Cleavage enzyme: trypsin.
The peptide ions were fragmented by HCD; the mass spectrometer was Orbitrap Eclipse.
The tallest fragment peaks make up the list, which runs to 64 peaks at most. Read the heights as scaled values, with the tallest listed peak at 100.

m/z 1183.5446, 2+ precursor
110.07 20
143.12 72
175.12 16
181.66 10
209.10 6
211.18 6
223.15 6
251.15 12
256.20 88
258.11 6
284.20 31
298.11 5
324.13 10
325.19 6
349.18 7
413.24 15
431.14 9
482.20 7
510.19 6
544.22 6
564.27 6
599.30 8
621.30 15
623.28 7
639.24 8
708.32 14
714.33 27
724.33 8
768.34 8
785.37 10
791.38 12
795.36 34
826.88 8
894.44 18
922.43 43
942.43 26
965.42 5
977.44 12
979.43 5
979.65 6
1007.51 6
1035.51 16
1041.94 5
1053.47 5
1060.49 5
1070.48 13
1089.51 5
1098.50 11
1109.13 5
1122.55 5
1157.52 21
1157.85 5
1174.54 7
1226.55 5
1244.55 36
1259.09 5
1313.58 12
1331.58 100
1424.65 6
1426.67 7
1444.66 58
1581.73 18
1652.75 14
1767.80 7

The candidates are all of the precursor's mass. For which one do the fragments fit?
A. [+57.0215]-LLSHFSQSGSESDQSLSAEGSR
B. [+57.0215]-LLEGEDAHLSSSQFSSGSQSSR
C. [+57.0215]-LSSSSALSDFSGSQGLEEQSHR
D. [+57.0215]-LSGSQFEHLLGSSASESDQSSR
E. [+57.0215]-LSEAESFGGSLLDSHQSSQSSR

B, sequence [+57.0215]-LLEGEDAHLSSSQFSSGSQSSR.

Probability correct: 85%
Matched peaks: 110.07 Imm-H; 143.12 a1; 175.12 y1; 209.10 internal AH; 223.15 internal HL-CO; 251.15 internal HL; 256.20 a2; 284.20 b2; 324.13 internal DAH; 349.18 y3; 413.24 b3; 431.14 internal EGED; 564.27 y5; 599.30 b5; 621.30 y6; 708.32 y7; 714.33 b6; 785.37 b7; 791.38 y15^2; 795.36 y8; 826.88 y16^2; 894.44 a8; 922.43 b8; 942.43 y9; 977.44 y19^2; 1007.51 a9; 1035.51 b9; 1041.94 y20^2; 1053.47 y10-NH3; 1070.48 y10; 1089.51 y21-H2O^2; 1098.50 y21^2; 1122.55 b10; 1157.52 y11; 1174.54 precursor-H2O^2; 1226.55 y12-H2O; 1244.55 y12; 1313.58 y13-H2O; 1331.58 y13; 1424.65 b13; 1426.67 y14-H2O; 1444.66 y14; 1581.73 y15; 1652.75 y16; 1767.80 y17